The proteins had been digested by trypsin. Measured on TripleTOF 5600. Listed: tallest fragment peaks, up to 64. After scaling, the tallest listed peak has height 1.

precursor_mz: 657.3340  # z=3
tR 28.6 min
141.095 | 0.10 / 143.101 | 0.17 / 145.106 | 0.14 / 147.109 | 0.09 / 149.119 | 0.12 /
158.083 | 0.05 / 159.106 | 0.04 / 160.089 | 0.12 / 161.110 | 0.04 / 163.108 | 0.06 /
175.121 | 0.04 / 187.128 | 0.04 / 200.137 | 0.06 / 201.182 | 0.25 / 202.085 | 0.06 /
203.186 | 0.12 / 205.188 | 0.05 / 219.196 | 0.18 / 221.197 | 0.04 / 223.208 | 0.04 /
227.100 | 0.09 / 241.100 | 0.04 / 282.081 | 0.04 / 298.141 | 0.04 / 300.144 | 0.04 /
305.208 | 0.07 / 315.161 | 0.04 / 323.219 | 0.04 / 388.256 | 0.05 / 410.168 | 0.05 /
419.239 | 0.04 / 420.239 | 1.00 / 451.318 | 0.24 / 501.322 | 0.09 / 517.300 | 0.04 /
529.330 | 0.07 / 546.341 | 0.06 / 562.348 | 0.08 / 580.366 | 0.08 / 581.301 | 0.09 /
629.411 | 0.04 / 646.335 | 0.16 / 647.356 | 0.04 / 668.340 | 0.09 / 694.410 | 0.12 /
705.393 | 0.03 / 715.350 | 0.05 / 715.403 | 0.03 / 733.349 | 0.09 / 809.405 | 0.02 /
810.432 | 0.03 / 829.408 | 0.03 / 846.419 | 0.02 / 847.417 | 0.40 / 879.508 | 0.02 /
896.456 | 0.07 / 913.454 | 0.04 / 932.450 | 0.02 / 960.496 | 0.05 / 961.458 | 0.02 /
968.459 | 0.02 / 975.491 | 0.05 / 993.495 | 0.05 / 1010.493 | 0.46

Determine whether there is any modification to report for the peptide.
Yes, modified as follows: an iTRAQ 8-plex tag on the N-terminus and an iTRAQ 8-plex tag on K12.

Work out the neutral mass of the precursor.
Subtract 1.00728 from the m/z and multiply the result by 3: 1968.980 Da.

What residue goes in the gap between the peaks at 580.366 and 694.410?
The observed gap, 114.044, agrees with the residue mass of asparagine (N), 114.043.

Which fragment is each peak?
| m/z | ion |
|---|---|
| 420.24 | b1 |
| 1010.49 | y6 |
| 847.42 | b5 |
| 451.32 | y1 |
| 646.34 | b3 |
| 694.41 | y3 |
| 580.37 | y2 |
| 562.35 | y2-H2O |
| 896.46 | y5 |
| 993.50 | y6-NH3 |
| 960.50 | b6 |
| 715.35 | b4-H2O |
| 517.30 | b2 |
| 829.41 | b5-H2O |

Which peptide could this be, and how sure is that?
{"[iTRAQ8plex]-DPESNINSDNEK[iTRAQ8plex]": "near certain"}

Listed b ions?
b1, b2, b3, b5 and b6.

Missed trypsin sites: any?
None present.

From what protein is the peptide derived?
ATP-dependent DNA/RNA helicase DHX36 (DHX36, Q9H2U1), residues 818 to 829.